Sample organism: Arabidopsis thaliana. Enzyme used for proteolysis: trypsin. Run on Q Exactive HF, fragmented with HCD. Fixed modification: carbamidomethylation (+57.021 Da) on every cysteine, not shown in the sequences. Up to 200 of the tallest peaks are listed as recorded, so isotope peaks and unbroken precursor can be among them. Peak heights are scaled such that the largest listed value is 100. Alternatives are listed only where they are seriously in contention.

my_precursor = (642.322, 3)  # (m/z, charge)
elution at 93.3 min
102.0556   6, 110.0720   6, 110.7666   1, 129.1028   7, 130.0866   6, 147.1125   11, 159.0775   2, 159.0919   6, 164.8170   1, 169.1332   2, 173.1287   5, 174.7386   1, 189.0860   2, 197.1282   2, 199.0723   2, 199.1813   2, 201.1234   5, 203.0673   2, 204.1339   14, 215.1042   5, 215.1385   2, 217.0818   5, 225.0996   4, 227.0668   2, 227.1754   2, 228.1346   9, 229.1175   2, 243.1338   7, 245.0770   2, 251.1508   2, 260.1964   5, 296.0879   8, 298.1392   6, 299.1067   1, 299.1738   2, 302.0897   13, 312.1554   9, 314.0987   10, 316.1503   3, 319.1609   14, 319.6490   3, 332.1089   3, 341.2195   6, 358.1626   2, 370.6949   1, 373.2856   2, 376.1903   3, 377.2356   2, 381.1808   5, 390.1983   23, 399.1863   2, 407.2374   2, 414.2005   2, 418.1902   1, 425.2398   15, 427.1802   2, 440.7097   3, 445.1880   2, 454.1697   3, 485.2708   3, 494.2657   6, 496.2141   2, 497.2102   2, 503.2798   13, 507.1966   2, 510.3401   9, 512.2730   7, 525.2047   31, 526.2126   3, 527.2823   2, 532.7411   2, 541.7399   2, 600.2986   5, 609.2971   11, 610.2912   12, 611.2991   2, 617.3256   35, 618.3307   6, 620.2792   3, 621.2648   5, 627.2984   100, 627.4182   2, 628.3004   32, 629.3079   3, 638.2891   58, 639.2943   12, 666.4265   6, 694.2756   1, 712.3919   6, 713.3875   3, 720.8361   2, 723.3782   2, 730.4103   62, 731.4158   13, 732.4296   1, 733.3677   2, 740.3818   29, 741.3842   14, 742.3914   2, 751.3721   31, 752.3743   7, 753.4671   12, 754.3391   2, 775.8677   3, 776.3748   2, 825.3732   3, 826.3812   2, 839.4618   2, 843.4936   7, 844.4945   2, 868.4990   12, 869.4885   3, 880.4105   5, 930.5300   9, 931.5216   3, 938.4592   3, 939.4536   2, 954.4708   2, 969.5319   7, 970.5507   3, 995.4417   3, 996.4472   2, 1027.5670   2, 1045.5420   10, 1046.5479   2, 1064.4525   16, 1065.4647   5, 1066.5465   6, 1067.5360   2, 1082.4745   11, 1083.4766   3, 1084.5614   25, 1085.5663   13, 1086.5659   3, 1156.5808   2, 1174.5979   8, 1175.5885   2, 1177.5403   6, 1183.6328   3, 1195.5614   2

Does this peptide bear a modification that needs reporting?
Nope.

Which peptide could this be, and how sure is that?
SHDNALIEDSIINIADGK (0.99)

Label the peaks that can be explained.
y7 (730.4103), b6 (638.2891), y6 (617.3256), b5 (525.2047), b7 (751.3721), y4 (390.1983), b10-H2O (1064.4525), y2 (204.1339), y3 (319.1609), y7 M+1 (731.4158), y5 (503.2798), b6 M+1 (639.2943), a6 (610.2912), y1 (147.1125), b10 (1082.4745), y10 (1045.5420), int(EDS-H2O) (314.0987), int(IN) (228.1346), y9 (930.5300), y11 (1174.5979), b7 M+1 (752.3743), y1-H2O (129.1028), int(IE) (243.1338), y8 (843.4936), b11-H2O (1177.5403), y7-H2O (712.3919), int(IIN) (341.2195), int(DSI-H2O) (298.1392), immonium H (110.0720), y1-NH3 (130.0866), immonium E (102.0556), y6 M+1 (618.3307), b10-H2O M+1 (1065.4647), b8 (880.4105), int(ED-CO) (217.0818), y6-NH3 (600.2986), int(SI-CO) (173.1287), b6-NH3 (621.2648), int(SI) (201.1234), b2 (225.0996), int(EDS) (332.1089), b6-H2O (620.2792), b6++ (319.6490), b8++ (440.7097), b4 (454.1697), b5 M+1 (526.2126), int(DSI) (316.1503), b10 M+1 (1083.4766), b9 (995.4417), b7++ (376.1903), y5-H2O (485.2708), int(ED-H2O) (227.0668), int(ED) (245.0770), int(IED) (358.1626), y10 M+1 (1046.5479), a7 (723.3782), b9 M+1 (996.4472), int(LI-CO) (199.1813), b10-H2O++ (532.7411), b11 (1195.5614), int(LI) (227.1754), b10++ (541.7399), y8 M+1 (844.4945), b5-H2O (507.1966), int(IE-CO) (215.1385), y11-H2O (1156.5808), int(DS) (203.0673), int(NAL) (299.1738), int(DNAL) (414.2005), a6 M+1 (611.2991), b7-H2O (733.3677), a5 (497.2102)